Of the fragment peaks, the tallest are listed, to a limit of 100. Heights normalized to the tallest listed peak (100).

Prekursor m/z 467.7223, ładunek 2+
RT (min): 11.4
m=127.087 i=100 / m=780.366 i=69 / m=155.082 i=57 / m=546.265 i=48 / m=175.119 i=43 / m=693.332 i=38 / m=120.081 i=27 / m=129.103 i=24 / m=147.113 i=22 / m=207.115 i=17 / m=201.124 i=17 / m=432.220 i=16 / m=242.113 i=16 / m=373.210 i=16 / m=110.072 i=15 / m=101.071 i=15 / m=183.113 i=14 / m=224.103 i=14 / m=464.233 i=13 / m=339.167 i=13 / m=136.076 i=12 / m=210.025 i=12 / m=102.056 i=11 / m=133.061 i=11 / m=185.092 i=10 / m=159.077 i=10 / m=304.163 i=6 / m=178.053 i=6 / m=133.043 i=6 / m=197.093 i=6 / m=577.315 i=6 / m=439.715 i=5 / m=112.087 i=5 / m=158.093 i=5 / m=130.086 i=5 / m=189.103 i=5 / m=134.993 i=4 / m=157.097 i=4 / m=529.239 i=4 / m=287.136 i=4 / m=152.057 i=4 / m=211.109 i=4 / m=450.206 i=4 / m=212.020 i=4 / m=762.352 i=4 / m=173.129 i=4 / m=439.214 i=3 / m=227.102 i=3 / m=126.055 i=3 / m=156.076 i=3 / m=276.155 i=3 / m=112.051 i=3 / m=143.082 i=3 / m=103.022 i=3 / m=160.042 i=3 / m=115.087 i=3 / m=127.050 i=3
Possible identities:
#1 GPSFNQER | 99%
Elemental formula: C39H59N13O14
Mass error: -0.4 ppm
Intensity explained: 63%
Backbone bonds with an ion: 7 of 7
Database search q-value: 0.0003
Protein: Protein PRRC2C (PRRC2C, Q9Y520)
Species: Homo sapiens
Observed mass: 933.430 Da
Residues the ladder does not order: none
Peak annotations: [(101.07, "Q immonium"), (102.06, "E immonium"), (112.09, "R-NH3 immonium"), (120.08, "F immonium"), (127.09, "a2"), (155.08, "b2"), (157.10, "int(PS-CO)"), (158.09, "y1-NH3"), (175.12, "y1"), (185.09, "int(PS)"), (224.10, "b3-H2O"), (242.11, "b3"), (287.14, "y2-NH3"), (304.16, "y2"), (432.22, "y3"), (439.21, "y7(2+)"), (529.24, "y4-NH3"), (546.27, "y4"), (693.33, "y5"), (762.35, "y6-H2O"), (780.37, "y6")]

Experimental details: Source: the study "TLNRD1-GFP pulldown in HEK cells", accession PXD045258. This one is from Homo sapiens. Sample conditions: strain: HEK293T; material: cell lysate; genotype: transient expression of GFP-TLNRD1; treatment: GFP-TLNRD1 bait; medium: DMEM with 10% fetal bovine serum; extract: GFP-Trap pulldown. Cleavage enzyme: trypsin. MS instrument: Orbitrap Fusion Lumos | fragmentation: HCD.